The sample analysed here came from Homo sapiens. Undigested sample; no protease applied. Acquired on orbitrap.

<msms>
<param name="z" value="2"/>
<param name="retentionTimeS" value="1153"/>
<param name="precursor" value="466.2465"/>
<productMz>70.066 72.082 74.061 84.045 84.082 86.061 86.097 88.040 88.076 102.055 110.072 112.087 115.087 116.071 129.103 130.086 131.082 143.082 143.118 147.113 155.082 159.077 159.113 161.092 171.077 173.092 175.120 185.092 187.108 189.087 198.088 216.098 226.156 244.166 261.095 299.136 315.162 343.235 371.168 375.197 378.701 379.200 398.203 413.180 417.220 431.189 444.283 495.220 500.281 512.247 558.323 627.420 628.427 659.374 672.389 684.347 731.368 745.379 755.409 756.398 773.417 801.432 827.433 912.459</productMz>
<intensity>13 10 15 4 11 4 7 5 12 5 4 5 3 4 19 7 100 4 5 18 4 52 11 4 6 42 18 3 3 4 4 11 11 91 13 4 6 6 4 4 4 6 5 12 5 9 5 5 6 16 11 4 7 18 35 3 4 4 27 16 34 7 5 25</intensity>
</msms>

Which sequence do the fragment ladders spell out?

The precursor m/z of 466.2465 at charge 2+ translates to a neutral mass of 930.478 Da.

Take water plus a proton (19.018) as the start and read the y series from the C-terminus:
y1 147.113: +128.095 = K
y2 244.166: +97.053 = P
y3 343.235: +99.069 = V
y4 444.283: +101.048 = T
y5 558.323: +114.040 = N
y6 659.374: +101.051 = T
y7 773.417: +114.043 = N
Beyond the last y ion, up to the whole peptide (MH+): 158.07 = a gap that may be A + S, or G + T (this step gives no order)

Partial sequence: <gap 158.07>NTNTVPK.

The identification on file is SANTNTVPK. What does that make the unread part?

SA weighs 158.069, for the gap of 158.07.
Calculated mass 930.477 Da; observed 930.478 Da.

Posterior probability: 99%
Fragment annotation: 147.113 (y1), 244.166 (y2), 343.235 (y3), 444.283 (y4), 558.323 (y5), 659.374 (y6), 773.417 (y7), 159.077 (b2), 129.103 (y1-H2O), 130.086 (y1-NH3), 226.156 (y2-H2O), 755.409 (y7-H2O), 756.398 (y7-NH3), 378.701 (y7-NH3²⁺), 827.433 (y8-NH3), 131.082 (a2), 198.088 (internal-NT-H2O), 216.098 (internal-NT), 431.189 (internal-NTNT), 70.066 (P immonium), 72.082 (V immonium), 74.061 (T immonium), 84.082 (K-NH3 immonium)